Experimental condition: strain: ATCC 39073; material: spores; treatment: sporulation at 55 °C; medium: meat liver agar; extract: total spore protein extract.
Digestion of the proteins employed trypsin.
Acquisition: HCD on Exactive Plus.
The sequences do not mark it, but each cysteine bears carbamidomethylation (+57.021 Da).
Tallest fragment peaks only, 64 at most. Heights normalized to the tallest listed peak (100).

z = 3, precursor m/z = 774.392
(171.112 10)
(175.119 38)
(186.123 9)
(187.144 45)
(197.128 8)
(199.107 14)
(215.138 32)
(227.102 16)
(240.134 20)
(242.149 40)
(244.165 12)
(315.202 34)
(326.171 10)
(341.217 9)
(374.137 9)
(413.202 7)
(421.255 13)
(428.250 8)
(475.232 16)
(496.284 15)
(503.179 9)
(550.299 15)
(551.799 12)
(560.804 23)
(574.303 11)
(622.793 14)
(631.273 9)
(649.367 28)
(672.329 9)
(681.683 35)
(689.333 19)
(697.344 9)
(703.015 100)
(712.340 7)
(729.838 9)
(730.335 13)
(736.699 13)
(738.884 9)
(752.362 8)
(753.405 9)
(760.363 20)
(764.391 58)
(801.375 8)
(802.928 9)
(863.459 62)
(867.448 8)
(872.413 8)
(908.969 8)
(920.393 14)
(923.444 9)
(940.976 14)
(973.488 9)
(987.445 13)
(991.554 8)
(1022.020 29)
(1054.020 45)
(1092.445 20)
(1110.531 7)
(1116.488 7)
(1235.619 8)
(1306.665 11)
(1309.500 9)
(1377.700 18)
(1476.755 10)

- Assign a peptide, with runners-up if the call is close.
  ITPEM[+15.9949]EKVAADEKVDVEFVR - secure, 99%

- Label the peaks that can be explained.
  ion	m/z
int VA	171.112
y1	175.119
a2	187.144
b2-H2O	197.128
int TP	199.107
b2	215.138
int PE	227.102
int VAA	242.149
int PEM[+15.9949]	374.137
y3	421.255
int EKVA	428.250
y8²⁺	496.284
int PEM[+15.9949]E	503.179
y4	550.299
y9-H2O²⁺	551.799
y9²⁺	560.804
int PEM[+15.9949]EK	631.273
y5	649.367
y18³⁺	703.015
y19³⁺	736.699
y13²⁺	738.884
y6	764.391
y14²⁺	802.928
y7	863.459
y15²⁺	867.448
y16-CH4SO²⁺	908.969
y16²⁺	940.976
y8	991.554
y18-CH4SO²⁺	1022.020
y18²⁺	1054.020
y10	1235.619
y11	1306.665
y12	1377.700
y13	1476.755